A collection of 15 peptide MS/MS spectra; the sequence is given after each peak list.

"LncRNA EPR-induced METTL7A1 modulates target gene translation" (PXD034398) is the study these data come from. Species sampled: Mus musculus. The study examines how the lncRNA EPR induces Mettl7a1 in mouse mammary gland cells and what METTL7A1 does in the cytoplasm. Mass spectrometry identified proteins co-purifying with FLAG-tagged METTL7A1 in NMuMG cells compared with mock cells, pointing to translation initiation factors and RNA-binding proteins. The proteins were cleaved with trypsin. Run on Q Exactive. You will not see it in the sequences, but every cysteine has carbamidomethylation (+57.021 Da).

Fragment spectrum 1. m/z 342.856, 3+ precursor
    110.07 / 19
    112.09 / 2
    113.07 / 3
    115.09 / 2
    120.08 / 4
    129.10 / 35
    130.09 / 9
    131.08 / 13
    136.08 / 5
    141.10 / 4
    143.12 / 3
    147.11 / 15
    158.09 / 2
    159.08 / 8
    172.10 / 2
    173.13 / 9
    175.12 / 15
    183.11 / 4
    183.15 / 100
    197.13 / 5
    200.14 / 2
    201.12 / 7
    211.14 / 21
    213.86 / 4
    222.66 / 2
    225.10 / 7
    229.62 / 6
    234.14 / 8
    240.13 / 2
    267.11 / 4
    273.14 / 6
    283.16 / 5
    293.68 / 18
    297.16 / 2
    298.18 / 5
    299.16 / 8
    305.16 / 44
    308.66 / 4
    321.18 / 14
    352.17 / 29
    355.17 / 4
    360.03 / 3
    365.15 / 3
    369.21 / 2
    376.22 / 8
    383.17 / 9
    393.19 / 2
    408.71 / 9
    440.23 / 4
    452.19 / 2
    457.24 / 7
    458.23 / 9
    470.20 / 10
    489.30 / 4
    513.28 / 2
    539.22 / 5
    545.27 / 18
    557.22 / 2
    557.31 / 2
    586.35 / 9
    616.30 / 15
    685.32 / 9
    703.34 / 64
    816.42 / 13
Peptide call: LPISASHSSK
Estimated confidence: 99%
Peak identities: Imm-H 110.07, y1-H2O 129.10, y1-NH3 130.09, int(SA-CO) 131.08, y1 147.11, int(SA) 159.08, int(IS-CO) 173.13, int(IS-H2O) 183.11, a2 183.15, int(IS) 201.12, b2 211.14, int(SH) 225.10, y4 2+ 229.62, y2 234.14, y5 2+ 273.14, int(PIS) 298.18, y9 3+ 305.16, y6 2+ 308.66, y3 321.18, y7 2+ 352.17, int(PISA) 369.21, int(SASH) 383.17, y8 2+ 408.71, y9 2+ 457.24, y4 458.23, y5 545.27, y6 616.30, y7-H2O 685.32, y7 703.34, y8 816.42

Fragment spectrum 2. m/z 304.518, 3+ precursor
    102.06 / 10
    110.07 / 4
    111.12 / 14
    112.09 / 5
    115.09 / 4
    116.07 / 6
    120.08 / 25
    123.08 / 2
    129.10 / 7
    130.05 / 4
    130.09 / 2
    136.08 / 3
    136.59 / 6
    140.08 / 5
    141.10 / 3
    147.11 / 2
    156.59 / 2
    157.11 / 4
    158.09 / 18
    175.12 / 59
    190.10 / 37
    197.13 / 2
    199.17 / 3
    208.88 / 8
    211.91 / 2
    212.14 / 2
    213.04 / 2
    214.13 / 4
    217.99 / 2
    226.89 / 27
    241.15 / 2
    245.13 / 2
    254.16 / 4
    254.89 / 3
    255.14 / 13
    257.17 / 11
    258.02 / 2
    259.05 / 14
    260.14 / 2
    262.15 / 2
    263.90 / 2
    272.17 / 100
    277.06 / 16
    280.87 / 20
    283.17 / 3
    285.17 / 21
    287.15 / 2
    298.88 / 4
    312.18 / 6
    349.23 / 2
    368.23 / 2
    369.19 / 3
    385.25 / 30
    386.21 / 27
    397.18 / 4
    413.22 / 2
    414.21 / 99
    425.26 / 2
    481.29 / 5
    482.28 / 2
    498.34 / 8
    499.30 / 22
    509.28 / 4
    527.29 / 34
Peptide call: RGAEILPR
Estimated confidence: 99%
Peak identities: Imm-E 102.06, Imm-R-NH3 112.09, y2 2+ 136.59, y1-H2O 157.11, y1-NH3 158.09, y1 175.12, b2 214.13, y2-H2O 254.16, y2-NH3 255.14, a3 257.17, y2 272.17, b3 285.17, b6-NH3 2+ 312.18, y3-NH3 368.23, y3 385.25, a4 386.21, b4-NH3 397.18, b4 414.21, y4 498.34, a5 499.30, b5-H2O 509.28, b5 527.29

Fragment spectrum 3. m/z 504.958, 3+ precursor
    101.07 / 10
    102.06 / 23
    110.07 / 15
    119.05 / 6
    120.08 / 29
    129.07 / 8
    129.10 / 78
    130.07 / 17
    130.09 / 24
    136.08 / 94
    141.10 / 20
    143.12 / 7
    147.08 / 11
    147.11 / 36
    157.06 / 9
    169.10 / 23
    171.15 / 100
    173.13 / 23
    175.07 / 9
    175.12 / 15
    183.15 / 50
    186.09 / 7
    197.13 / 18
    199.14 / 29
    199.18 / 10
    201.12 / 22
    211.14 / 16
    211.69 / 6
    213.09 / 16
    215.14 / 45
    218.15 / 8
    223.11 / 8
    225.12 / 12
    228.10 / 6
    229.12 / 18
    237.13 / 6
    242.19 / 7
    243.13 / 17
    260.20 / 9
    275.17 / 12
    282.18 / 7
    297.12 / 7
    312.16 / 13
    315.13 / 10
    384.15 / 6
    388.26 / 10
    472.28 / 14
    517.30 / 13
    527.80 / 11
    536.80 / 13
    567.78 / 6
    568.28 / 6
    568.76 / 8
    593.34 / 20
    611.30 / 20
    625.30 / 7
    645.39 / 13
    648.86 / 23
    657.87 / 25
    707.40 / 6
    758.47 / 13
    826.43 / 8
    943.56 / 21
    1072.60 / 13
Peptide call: VVELEGQLKELGAK
Estimated confidence: 99%
Peak identities: Imm-Q 101.07, Imm-E 102.06, y1-H2O 129.10, y1-NH3 130.09, y1 147.11, a2 171.15, b2 199.14, y2-NH3 201.12, y2 218.15, y3 275.17, int(EGQ-H2O) 297.12, int(EGQ) 315.13, y4 388.26, y9 2+ 472.28, y5 517.30, y10-H2O 2+ 527.80, y10 2+ 536.80, y11 2+ 593.34, y6 645.39, y12-H2O 2+ 648.86, y12 2+ 657.87, y13 2+ 707.40, y7 758.47, y9 943.56, y10 1072.60

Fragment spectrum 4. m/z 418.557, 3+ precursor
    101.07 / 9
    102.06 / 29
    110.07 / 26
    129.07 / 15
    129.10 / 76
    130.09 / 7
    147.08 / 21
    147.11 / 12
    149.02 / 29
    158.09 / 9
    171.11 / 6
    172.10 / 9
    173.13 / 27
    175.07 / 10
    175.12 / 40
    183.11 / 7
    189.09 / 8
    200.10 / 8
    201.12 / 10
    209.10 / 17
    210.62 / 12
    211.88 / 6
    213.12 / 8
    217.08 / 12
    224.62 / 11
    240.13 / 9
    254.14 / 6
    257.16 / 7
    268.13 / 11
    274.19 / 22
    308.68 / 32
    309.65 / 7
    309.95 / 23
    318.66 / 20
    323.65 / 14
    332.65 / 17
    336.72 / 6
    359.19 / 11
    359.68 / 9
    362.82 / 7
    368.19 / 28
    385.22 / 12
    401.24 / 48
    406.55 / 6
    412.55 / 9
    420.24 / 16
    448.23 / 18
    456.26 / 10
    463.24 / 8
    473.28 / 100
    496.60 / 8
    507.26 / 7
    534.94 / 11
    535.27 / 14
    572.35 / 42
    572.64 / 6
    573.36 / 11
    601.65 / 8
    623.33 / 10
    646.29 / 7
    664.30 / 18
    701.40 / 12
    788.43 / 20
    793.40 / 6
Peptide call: EKAHSEVAQVR
Estimated confidence: 99%
Peak identities: Imm-Q 101.07, a1 102.06, Imm-H 110.07, y1-NH3 158.09, int(VA) 171.11, y1 175.12, int(SE-CO) 189.09, int(AQ) 200.10, int(AH) 209.10, int(SE) 217.08, b4-H2O 2+ 224.62, b2-H2O 240.13, y2-NH3 257.16, b5-H2O 2+ 268.13, y2 274.19, b6-H2O 2+ 332.65, y3-NH3 385.22, precursor-H2O 3+ 412.55, b4-H2O 448.23, y4-NH3 456.26, y8 2+ 463.24, y4 473.28, y5 572.35, b6-H2O 664.30, y6 701.40, y7 788.43

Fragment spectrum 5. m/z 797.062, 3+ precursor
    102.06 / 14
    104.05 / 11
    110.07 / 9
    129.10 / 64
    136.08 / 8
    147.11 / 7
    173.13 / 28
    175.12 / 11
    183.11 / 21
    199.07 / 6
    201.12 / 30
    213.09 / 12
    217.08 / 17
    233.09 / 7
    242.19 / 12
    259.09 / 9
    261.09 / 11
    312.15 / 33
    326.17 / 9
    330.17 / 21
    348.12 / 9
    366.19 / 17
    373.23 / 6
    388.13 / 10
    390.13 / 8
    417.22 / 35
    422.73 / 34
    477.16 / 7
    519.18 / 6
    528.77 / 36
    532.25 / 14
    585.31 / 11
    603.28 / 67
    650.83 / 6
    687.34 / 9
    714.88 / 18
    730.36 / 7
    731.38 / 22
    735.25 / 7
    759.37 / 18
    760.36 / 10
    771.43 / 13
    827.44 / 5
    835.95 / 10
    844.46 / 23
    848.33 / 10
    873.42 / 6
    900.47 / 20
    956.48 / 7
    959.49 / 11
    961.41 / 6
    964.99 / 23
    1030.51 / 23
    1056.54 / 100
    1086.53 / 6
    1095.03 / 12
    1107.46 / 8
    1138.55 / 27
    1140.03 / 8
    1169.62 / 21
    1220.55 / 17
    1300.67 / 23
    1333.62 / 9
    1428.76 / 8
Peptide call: ISEMEEELKMLPDLKADNQR
Estimated confidence: 99%
Peak identities: Imm-E 102.06, Imm-M 104.05, a2 173.13, y1 175.12, b2-H2O 183.11, int(SE-H2O) 199.07, b2 201.12, int(PD) 213.09, int(SE) 217.08, int(EM-CO) 233.09, int(LK) 242.19, int(EE) 259.09, int(EM) 261.09, b3-H2O 312.15, int(LPD) 326.17, b3 330.17, int(SEM) 348.12, y6 2+ 366.19, int(LKM) 373.23, int(EEE) 388.13, int(EME) 390.13, y3 417.22, y7 2+ 422.73, int(SEME) 477.16, y9 2+ 528.77, y4 532.25, y10 2+ 585.31, y5 603.28, y11 2+ 650.83, y17 3+ 687.34, y12 2+ 714.88, y18 3+ 730.36, y6 731.38, y19 3+ 759.37, y13 2+ 771.43, y7-NH3 827.44, y14 2+ 835.95, y7 844.46, b7 848.33, y15 2+ 900.47, y16-NH3 2+ 956.48, y8 959.49, b8 961.41, y16 2+ 964.99, y17 2+ 1030.51, y9 1056.54, y18 2+ 1095.03, y19 2+ 1138.55, y10 1169.62, b10 1220.55, y11 1300.67, b11 1333.62, y12 1428.76

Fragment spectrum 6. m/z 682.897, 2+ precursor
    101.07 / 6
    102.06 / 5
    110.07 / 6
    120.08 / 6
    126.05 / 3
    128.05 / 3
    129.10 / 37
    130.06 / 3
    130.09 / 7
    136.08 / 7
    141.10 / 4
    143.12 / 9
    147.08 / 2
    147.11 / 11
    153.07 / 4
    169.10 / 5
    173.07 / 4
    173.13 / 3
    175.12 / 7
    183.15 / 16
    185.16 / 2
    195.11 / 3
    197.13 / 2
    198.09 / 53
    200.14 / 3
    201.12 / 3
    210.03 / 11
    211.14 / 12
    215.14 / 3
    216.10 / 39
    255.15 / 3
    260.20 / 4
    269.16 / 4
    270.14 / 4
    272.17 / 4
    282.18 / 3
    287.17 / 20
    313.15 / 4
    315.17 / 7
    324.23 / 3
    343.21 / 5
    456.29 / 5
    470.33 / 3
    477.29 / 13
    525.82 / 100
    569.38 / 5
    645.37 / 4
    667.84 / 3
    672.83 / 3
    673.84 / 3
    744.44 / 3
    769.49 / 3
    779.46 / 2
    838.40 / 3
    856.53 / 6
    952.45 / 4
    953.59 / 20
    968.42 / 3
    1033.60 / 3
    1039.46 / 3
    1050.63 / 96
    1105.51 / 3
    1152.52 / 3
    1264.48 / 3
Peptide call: GSAVPPSTVLLAPR
Estimated confidence: 99%
Peak identities: int(AP-CO) 141.10, int(AP) 169.10, int(TV-CO) 173.13, y1 175.12, int(PP) 195.11, int(VP) 197.13, b3-H2O 198.09, int(TV) 201.12, b3 216.10, y2-NH3 255.15, y2 272.17, int(LAP) 282.18, a4 287.17, b4 315.17, y3 343.21, y4 456.29, y9 2+ 477.29, y10 2+ 525.82, y5 569.38, y13-H2O 2+ 645.37, y7 769.49, y8 856.53, y9 953.59, y10-NH3 1033.60, y10 1050.63

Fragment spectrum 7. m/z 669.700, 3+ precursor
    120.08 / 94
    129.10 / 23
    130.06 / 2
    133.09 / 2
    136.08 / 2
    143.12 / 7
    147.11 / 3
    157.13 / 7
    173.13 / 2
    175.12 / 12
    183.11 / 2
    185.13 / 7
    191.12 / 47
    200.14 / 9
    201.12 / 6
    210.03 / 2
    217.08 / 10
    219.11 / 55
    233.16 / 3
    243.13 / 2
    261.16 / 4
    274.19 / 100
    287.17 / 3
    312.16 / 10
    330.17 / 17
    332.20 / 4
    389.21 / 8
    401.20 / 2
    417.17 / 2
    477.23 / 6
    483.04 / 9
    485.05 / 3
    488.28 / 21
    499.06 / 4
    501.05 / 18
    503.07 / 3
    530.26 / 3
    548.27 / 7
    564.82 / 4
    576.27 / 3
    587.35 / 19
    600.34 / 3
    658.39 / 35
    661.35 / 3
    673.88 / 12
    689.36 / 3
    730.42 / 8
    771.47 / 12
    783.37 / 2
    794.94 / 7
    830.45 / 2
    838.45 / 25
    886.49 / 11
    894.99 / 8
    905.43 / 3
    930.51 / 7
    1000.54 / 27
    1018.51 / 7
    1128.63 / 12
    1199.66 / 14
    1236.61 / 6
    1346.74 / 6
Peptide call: FAISELFAKNDLAVVDVR
Estimated confidence: 99%
Peak identities: Imm-F 120.08, int(AI-CO) 157.13, int(IS-CO) 173.13, y1 175.12, int(IS-H2O) 183.11, int(AI) 185.13, a2 191.12, int(AK) 200.14, int(IS) 201.12, int(SE) 217.08, b2 219.11, int(LF-CO) 233.16, int(EL) 243.13, int(LF) 261.16, y2 274.19, int(ISE-H2O) 312.16, int(ISE) 330.17, b3 332.20, y3 389.21, int(AISE) 401.20, int(SELF) 477.23, y4 488.28, b5-H2O 530.26, b5 548.27, y10 2+ 564.82, y5 587.35, y11 2+ 600.34, y6 658.39, b6 661.35, y12 2+ 673.88, y13 2+ 730.42, y7 771.47, y14 2+ 794.94, y15 2+ 838.45, y8 886.49, y16 2+ 894.99, y17 2+ 930.51, y9 1000.54, y10 1128.63, y11 1199.66, b11 1236.61, y12 1346.74

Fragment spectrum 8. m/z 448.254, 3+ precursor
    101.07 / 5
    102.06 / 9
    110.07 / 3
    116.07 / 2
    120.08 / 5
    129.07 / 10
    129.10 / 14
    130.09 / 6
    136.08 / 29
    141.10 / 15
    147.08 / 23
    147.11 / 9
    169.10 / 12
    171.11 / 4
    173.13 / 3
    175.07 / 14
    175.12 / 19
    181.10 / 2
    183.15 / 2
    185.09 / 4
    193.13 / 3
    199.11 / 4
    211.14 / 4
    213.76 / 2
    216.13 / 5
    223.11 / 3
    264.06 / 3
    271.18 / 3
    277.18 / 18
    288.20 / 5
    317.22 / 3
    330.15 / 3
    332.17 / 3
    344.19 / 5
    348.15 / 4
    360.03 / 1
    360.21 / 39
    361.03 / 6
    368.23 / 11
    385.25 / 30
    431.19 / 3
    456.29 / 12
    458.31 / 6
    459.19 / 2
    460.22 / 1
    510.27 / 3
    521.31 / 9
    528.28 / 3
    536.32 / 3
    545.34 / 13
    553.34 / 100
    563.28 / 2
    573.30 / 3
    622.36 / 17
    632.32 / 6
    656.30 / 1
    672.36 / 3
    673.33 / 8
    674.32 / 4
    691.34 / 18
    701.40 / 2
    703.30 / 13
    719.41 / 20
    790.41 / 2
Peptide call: SKQPSYVPAPLR
Estimated confidence: 99%
Peak identities: Imm-Q 101.07, Imm-Y 136.08, int(PA-CO) 141.10, int(PA) 169.10, y1 175.12, int(PL-CO) 183.15, int(PS) 185.09, y3 2+ 193.13, b2-NH3 199.11, int(PL) 211.14, b2 216.13, y2-NH3 271.18, y5 2+ 277.18, y2 288.20, int(PSY-H2O) 330.15, b3 344.19, int(PSY) 348.15, y3-NH3 368.23, y3 385.25, y4 456.29, b5-H2O 510.27, b5 528.28, y5-NH3 536.32, y5 553.34, b6-H2O 673.33, b6-NH3 674.32, b6 691.34, b7 790.41

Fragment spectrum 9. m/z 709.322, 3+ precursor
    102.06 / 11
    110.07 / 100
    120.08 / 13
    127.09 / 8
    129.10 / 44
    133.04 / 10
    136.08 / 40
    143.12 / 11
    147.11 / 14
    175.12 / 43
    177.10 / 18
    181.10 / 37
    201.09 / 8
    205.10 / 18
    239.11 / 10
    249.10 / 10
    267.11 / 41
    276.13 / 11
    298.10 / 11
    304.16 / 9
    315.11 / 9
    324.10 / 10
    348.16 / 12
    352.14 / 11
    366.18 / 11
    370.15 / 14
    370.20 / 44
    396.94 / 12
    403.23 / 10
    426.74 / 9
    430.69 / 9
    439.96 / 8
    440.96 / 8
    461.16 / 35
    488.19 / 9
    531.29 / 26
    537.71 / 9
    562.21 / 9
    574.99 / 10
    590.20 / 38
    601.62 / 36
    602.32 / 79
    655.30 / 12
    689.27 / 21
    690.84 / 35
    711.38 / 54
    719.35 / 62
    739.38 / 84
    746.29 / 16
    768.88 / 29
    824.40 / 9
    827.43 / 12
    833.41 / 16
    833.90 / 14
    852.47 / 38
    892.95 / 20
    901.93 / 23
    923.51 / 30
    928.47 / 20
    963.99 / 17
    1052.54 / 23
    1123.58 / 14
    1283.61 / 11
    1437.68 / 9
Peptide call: YCHEVGPCAEALHAQVER
Estimated confidence: 99%
Peak identities: Imm-E 102.06, Imm-H 110.07, Imm-C(cam) 133.04, Imm-Y 136.08, y1 175.12, int(AE) 201.09, int(HE-CO) 239.11, int(HE-H2O) 249.10, int(HE) 267.11, int(CH) 298.10, y2 304.16, int(GPC) 315.11, b2 324.10, int(HEV-H2O) 348.16, int(HEV) 366.18, y6 2+ 370.20, y3 403.23, y7 2+ 426.74, b3 461.16, y4 531.29, b9 2+ 537.71, a4 562.21, b4 590.20, y16 3+ 601.62, y5 602.32, b5 689.27, y12 2+ 690.84, y13 2+ 719.35, y6 739.38, b6 746.29, y14 2+ 768.88, y15-H2O 2+ 824.40, y15 2+ 833.41, y7 852.47, y16 2+ 901.93, y8 923.51, y9 1052.54, y10 1123.58, y11 1283.61, y13 1437.68

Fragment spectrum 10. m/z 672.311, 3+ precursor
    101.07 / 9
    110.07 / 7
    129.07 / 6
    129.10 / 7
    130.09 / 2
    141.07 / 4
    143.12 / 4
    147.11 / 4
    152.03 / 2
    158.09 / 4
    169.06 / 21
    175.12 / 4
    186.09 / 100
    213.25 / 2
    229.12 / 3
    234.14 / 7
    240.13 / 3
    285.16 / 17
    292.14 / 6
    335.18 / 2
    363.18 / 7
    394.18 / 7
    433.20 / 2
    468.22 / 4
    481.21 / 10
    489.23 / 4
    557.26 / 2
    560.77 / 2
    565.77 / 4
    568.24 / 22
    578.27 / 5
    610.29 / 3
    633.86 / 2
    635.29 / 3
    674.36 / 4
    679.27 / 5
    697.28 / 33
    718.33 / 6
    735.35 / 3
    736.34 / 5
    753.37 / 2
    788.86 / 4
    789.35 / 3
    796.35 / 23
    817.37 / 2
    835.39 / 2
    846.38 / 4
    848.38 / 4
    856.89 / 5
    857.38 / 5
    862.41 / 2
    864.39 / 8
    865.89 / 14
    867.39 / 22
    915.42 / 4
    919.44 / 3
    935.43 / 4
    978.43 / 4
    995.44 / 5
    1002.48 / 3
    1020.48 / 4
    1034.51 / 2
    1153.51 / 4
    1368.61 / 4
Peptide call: GQVPGHASQGTQAVESSCSK
Estimated confidence: 99%
Peak identities: Imm-Q 101.07, Imm-H 110.07, y1-H2O 129.10, y1-NH3 130.09, y1 147.11, a2 158.09, b2-NH3 169.06, b2 186.09, int(VE) 229.12, y2 234.14, b3 285.16, int(PGH) 292.14, int(PGHA) 363.18, y3 394.18, y4 481.21, y9-H2O 2+ 489.23, b12-H2O 2+ 565.77, y5 568.24, int(PGHASQ) 578.27, b13 2+ 610.29, y6-H2O 679.27, y6 697.28, y15 2+ 788.86, y7 796.35, y16 2+ 817.37, y17-H2O 2+ 856.89, y17-NH3 2+ 857.38, b9 862.41, y17 2+ 865.89, y8 867.39, y18 2+ 915.42, b10 919.44, y9-NH3 978.43, y9 995.44, b11-H2O 1002.48, b11 1020.48, y11 1153.51, y13 1368.61

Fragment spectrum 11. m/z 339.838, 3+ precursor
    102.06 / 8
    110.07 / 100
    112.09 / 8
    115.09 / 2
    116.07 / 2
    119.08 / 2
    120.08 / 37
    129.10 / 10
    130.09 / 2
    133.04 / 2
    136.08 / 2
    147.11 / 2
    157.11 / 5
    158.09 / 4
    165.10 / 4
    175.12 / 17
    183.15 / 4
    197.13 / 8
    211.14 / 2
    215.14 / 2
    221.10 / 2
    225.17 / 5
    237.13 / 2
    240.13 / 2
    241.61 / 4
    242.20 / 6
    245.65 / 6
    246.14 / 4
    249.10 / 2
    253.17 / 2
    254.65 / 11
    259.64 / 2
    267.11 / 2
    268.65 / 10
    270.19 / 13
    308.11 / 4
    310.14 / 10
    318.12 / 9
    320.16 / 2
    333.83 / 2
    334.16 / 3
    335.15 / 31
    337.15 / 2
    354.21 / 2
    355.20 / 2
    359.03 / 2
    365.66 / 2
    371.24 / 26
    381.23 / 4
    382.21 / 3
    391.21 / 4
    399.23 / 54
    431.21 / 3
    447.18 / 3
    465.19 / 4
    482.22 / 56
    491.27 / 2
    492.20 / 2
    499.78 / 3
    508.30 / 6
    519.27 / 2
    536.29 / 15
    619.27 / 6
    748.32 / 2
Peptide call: RLEHFCR
Estimated confidence: 99%
Peak identities: Imm-E 102.06, Imm-H 110.07, Imm-R-NH3 112.09, Imm-F 120.08, Imm-C(cam) 133.04, y1-H2O 157.11, y1-NH3 158.09, y1 175.12, y3 2+ 241.61, a2 242.20, int(EH-H2O) 249.10, b2-NH3 253.17, b4-H2O 2+ 259.64, int(EH) 267.11, b4 2+ 268.65, b2 270.19, int(FC) 308.11, y4 2+ 310.14, y2-NH3 318.12, precursor-H2O 3+ 333.83, precursor-NH3 3+ 334.16, y2 335.15, y5-H2O 2+ 365.66, a3 371.24, b3-H2O 381.23, b3-NH3 382.21, b3 399.23, y6 2+ 431.21, y3-NH3 465.19, y3 482.22, a4 508.30, b4-NH3 519.27, b4 536.29, y4 619.27, y5 748.32

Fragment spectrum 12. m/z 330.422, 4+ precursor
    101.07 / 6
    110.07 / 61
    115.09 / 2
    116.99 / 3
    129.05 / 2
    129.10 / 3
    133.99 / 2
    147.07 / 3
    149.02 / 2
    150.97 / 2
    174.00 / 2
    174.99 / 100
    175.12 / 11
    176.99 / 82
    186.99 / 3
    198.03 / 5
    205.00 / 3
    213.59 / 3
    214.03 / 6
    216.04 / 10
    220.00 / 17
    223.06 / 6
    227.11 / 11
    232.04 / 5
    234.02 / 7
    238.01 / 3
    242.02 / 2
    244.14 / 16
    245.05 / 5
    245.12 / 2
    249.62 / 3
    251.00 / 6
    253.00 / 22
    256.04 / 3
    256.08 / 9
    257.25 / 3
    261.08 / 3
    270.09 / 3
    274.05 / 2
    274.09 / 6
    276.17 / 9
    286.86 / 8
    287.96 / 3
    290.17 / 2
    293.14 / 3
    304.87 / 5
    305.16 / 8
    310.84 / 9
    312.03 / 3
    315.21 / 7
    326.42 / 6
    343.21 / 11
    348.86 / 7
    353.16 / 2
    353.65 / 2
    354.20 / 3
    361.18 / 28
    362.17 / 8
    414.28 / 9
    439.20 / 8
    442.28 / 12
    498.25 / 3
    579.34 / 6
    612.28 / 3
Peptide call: SRVVHQNHGER
Estimated confidence: 99%
Peak identities: Imm-Q 101.07, Imm-H 110.07, y1 175.12, b2-NH3 227.11, b2 244.14, y4 2+ 249.62, b5 2+ 290.17, y7 3+ 293.14, a3 315.21, b3 343.21, b6 2+ 354.20, y3 361.18, y6-NH3 2+ 362.17, a4 414.28, y7 2+ 439.20, b4 442.28, y4 498.25, b5 579.34, y5 612.28

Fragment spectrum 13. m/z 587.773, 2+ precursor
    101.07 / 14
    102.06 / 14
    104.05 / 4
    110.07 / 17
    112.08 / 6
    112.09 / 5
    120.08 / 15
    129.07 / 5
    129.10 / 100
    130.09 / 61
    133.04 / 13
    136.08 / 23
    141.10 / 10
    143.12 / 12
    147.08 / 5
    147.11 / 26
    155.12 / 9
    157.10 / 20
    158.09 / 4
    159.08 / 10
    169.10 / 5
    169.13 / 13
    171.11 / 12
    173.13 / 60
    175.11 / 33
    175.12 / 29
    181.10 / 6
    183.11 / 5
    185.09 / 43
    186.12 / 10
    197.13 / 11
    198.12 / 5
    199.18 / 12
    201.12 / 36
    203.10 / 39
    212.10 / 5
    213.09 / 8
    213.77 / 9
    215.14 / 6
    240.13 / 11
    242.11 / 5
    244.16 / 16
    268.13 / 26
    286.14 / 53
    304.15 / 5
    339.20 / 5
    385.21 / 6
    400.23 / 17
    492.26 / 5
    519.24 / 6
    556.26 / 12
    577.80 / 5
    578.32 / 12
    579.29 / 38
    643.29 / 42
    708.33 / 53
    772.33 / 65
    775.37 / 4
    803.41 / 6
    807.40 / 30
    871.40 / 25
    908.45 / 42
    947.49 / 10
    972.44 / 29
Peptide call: TTTVESSFM(ox)R
Estimated confidence: 99%
Peak identities: Imm-E 102.06, Imm-M 104.05, Imm-R-NH3 112.09, Imm-F 120.08, y1-NH3 158.09, a2 175.11, y1 175.12, b2-H2O 185.09, b2 203.10, b3-H2O 286.14, b3 304.15, b4-H2O 385.21, y4-CH4SO 492.26, y4 556.26, y5-CH4SO 579.29, y5 643.29, y6-CH4SO 708.33, y6 772.33, y7-CH4SO 807.40, y7 871.40, y8-CH4SO 908.45, y8 972.44

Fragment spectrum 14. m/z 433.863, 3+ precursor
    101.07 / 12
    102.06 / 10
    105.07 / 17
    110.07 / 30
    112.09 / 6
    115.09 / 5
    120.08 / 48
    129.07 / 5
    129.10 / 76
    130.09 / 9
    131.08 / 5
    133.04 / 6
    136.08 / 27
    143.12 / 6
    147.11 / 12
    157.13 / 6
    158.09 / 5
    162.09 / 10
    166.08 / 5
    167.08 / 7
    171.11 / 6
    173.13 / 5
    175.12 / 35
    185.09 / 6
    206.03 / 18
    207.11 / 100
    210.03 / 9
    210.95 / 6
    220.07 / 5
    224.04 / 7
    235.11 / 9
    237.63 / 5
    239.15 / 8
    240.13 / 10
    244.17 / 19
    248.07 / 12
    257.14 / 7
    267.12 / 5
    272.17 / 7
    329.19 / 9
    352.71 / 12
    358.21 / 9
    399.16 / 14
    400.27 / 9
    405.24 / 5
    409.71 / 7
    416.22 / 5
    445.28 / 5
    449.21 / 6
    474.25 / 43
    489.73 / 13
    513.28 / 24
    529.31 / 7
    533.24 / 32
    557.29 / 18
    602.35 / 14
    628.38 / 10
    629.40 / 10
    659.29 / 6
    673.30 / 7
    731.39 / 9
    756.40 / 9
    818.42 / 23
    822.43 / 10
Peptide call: SFSCSEKPMAR
Estimated confidence: 99%
Peak identities: Imm-E 102.06, Imm-R-NH3 112.09, Imm-F 120.08, Imm-C(cam) 133.04, y1-NH3 158.09, y1 175.12, a2 207.11, b2 235.11, y4 2+ 237.63, y7 2+ 409.71, y4 474.25, y8 2+ 489.73, y9 2+ 533.24, y5 602.35, y6 731.39, y7 818.42

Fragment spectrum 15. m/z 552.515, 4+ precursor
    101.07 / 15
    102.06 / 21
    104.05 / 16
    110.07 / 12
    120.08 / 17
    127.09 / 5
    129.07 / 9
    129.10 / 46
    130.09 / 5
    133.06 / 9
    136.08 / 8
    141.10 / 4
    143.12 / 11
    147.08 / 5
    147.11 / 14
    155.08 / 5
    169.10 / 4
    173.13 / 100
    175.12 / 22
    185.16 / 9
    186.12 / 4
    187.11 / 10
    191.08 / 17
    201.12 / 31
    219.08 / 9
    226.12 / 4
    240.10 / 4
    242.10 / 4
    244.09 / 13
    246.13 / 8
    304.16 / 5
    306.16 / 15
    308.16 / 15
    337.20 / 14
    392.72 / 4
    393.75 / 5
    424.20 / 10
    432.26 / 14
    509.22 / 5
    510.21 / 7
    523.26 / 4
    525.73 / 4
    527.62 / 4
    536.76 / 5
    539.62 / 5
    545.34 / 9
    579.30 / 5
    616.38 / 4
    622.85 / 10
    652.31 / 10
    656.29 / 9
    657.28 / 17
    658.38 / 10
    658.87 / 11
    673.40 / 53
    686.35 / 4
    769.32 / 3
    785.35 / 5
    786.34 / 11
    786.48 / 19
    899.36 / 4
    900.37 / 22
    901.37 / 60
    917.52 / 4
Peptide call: M(ox)AEQDNKEAQEMIGALKER
Estimated confidence: 95%
Peak identities: Imm-Q 101.07, Imm-E 102.06, Imm-M 104.05, b2-CH4SO 155.08, y1 175.12, a2 191.08, b2 219.08, y2 304.16, y6 2+ 337.20, y7 2+ 393.75, y3 432.26, y14 3+ 539.62, y4 545.34, y10-NH3 2+ 579.30, y5 616.38, y6 673.40, y7 786.48, y8 917.52